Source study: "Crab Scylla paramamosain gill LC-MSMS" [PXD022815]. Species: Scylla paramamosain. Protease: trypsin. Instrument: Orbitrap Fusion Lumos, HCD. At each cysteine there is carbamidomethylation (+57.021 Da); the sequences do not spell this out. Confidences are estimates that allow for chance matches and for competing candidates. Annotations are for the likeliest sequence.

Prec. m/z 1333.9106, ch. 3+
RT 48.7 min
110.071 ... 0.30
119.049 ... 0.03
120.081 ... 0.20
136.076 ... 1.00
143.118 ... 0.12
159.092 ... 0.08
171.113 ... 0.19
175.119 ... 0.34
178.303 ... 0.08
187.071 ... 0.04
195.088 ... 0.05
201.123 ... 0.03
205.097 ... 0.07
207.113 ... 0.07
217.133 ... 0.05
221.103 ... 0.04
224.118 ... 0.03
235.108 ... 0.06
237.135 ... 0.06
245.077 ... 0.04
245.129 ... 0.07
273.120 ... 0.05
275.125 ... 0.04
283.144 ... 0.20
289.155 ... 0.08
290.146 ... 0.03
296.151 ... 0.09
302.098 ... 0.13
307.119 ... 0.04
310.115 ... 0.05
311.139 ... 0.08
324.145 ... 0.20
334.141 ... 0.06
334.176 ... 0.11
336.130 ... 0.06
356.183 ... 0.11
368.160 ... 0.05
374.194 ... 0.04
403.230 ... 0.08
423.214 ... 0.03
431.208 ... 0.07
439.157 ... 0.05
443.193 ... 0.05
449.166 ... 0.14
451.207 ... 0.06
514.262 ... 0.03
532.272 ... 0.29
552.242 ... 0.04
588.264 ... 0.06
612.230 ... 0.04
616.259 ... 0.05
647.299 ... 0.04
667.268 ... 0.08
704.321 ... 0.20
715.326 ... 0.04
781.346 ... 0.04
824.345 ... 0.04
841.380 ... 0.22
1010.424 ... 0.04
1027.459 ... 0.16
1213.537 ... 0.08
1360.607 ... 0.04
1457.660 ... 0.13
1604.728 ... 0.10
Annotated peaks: 175.119 = y1 +R, 290.146 = y2 +D, 403.230 = y3 +I, 532.272 = y4 +E, 647.299 = y5 +D, 704.321 = y6 +G, 841.380 = y7 +H, 1027.459 = y8 +W, 1360.607 = y10 +FW, 1457.660 = y11 +P, 1604.728 = y12 +F, 171.113 = b2 +VA, 334.176 = b3 +Y, 273.120 = y2-NH3, 514.262 = y4-H2O, 824.345 = y7-NH3, 1010.424 = y8-NH3, 143.118 = a2, 187.071 = internal GE, 195.088 = internal HG, 205.097 = internal FG, 207.113 = internal AY-CO, 217.133 = internal FP-CO, 235.108 = internal AY, 237.135 = internal HV, 245.077 = internal ED, 245.129 = internal FP, 275.125 = internal HH, 283.144 = internal YF-CO, 296.151 = internal HW-CO, 302.098 = internal GED, 310.115 = internal HGD, 311.139 = internal YF, 324.145 = internal HW, 334.141 = internal FGE, 368.160 = internal YFG, 374.194 = internal HHV, 423.214 = internal VHW, 431.208 = internal PFW, 439.157 = internal HGDE, 449.166 = internal FGED, 110.071 = Imm-H, 120.081 = Imm-F, 136.076 = Imm-Y, 159.092 = Imm-W
Proposed peptide: VAYFGEDIGM[+15.9949]NSHHVHWHM[+15.9949]DFPFWWHGDEIDR
Confidence: fairly high
Also possible: none found
Mods: oxidation on M10 and oxidation on M19 | Elemental formula: C184H239N49O50S2 | Calculated mass: 3998.7107 Da | Order not fixed by the main ion series: V1-A2, F4-D20, F23-W24